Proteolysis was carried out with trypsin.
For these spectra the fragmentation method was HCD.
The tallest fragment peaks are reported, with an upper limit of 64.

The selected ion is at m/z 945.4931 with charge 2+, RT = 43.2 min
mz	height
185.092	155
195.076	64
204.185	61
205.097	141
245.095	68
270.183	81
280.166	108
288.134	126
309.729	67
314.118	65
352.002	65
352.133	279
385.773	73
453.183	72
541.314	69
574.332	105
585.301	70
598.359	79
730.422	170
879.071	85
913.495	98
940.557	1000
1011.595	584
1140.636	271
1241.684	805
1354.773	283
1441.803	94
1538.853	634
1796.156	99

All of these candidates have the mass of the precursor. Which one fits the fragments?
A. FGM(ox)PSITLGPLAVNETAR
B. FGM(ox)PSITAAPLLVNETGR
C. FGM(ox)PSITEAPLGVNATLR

The answer is C. The counts of b and y ions that match are 7 for A, 7 for B and 11 for C.

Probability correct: 0.99
Matched peaks: internal PS (185.092), b_2 (205.097), internal M(ox)P (245.095), internal LGV (270.183), b_3-CH4SO (288.134), b_3 (352.133), y_5 (574.332), b_6-CH4SO (585.301), y_7 (730.422), parent-CH4SO^2 (913.495), y_9 (940.557), y_10 (1011.595), y_11 (1140.636), y_12 (1241.684), y_13 (1354.773), y_14 (1441.803), y_15 (1538.853)